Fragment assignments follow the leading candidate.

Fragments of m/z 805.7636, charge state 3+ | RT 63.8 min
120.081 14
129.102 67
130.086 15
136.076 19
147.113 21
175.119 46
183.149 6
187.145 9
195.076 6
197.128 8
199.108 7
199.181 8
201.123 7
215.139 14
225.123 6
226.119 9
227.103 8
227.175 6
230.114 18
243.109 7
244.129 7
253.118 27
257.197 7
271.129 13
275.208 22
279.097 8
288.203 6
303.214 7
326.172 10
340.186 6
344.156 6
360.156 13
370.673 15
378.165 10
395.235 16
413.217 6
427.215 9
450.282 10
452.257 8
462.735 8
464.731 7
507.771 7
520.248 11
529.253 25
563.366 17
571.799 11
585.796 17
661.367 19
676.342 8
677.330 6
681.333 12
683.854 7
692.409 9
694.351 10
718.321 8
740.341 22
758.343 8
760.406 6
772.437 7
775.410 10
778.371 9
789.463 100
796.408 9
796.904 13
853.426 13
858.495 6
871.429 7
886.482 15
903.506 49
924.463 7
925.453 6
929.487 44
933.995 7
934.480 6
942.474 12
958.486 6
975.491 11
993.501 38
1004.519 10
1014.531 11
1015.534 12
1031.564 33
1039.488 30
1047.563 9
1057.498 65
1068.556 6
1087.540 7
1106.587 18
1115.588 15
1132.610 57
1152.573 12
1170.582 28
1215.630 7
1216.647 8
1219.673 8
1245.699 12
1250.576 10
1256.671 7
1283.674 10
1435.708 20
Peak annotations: 147.11 -> y1+, 303.21 -> y2+, 450.28 -> y3+, 563.37 -> y4+, 692.41 -> y5+, 789.46 -> y6+, 395.24 -> y6++, 903.51 -> y7+, 452.26 -> y7++, 1031.56 -> y8+, 1132.61 -> y9+, 1245.70 -> y10+, 227.10 -> b2+, 340.19 -> b3+, 758.34 -> b6+, 871.43 -> b7+, 942.47 -> b8+, 1057.50 -> b9+, 529.25 -> b9++, 1170.58 -> b10+, 585.80 -> b10++, 1283.67 -> b11+, 129.10 -> y1-H2O+, 130.09 -> y1-NH3+, 772.44 -> y6-NH3+, 886.48 -> y7-NH3+, 1014.53 -> y8-NH3+, 507.77 -> y8-NH3++, 1115.59 -> y9-NH3+, 694.35 -> b6-CH4SO+, 740.34 -> b6-H2O+, 370.67 -> b6-H2O++, 853.43 -> b7-H2O+, 427.22 -> b7-H2O++, 924.46 -> b8-H2O+, 925.45 -> b8-NH3+, 462.74 -> b8-H2O++, 993.50 -> b9-CH4SO+, 1039.49 -> b9-H2O+, 520.25 -> b9-H2O++, 1106.59 -> b10-CH4SO+, 1152.57 -> b10-H2O+, 1219.67 -> b11-CH4SO+, 683.85 -> b12-H2O++, 199.11 -> a2+, 187.15 -> int(LT-CO), 197.13 -> int(LT-H2O), 199.18 -> int(LL-CO), 215.14 -> int(LT), 227.18 -> int(LL), 230.11 -> int(TQ), 243.11 -> int(QN), 344.16 -> int(TQN), 120.08 -> imm. F, 1015.53 -> y8-NH3+ 13C
Best hit: EPLRM(+15.99)DLADLLTQNPELFRK
Estimated probability: 0.99
Alternatives: none found
Modified residues: oxidation on M5; Calculated monoisotopic mass: 2414.2628 Da; Error: +2.6 ppm; Share of listed intensity explained: 66%; Backbone bonds with an ion: 16 of 19; Observed mass: 2414.269 Da; Order taken from the database: E1-P2, R4-D6

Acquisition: Organism: Homo sapiens. Conditions of this sample: clinical group: histologically normal; time: adult; material: natural killer cells; extract: basic reversed-phase peptide fractionation; method: basic reversed-phase fractionation, LTQ Orbitrap Elite; fraction: 27. Proteolysis: trypsin. Note that fragmentation was by HCD.